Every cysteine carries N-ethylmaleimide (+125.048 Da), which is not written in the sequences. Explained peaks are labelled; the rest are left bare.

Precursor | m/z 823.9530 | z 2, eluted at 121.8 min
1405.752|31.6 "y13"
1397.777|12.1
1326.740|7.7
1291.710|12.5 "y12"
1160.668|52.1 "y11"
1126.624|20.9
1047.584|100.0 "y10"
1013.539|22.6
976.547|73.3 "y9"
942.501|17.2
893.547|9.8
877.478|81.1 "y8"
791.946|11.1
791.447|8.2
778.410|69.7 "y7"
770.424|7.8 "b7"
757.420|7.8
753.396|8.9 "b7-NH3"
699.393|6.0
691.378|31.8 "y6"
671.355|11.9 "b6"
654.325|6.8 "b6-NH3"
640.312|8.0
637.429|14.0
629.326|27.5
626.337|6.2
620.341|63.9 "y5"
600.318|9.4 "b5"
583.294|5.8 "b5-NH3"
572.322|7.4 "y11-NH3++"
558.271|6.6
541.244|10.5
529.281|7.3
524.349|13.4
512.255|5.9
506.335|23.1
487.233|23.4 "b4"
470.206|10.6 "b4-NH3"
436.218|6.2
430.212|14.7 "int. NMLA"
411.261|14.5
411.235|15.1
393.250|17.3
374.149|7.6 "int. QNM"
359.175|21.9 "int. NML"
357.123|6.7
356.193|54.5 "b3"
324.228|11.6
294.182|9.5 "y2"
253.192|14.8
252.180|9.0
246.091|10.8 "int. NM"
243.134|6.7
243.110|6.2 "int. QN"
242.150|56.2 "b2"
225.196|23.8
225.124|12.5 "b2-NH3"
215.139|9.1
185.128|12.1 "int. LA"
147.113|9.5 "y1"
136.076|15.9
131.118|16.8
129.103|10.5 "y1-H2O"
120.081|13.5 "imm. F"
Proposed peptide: LQNMLAVVSAPTQFK [0.99]
Modified residues: none
Bond coverage: 11 of 14
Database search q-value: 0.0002
Measured neutral mass: 1645.891 Da
Order not fixed by the main ion series: L1-Q2, P11-Q13

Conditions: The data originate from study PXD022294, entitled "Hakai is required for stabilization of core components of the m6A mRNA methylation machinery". organism=Drosophila melanogaster. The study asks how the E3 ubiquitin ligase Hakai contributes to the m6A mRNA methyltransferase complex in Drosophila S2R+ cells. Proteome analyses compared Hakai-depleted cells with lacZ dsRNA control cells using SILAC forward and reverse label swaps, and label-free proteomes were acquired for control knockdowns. Recorded for this sample: strain: S2R+; material: cells; silac mix: Hakai knockdown (heavy) vs lacZ control knockdown (light), forward. Peptides were produced with trypsin as the protease. Note that the data were acquired on Q Exactive Plus with HCD fragmentation.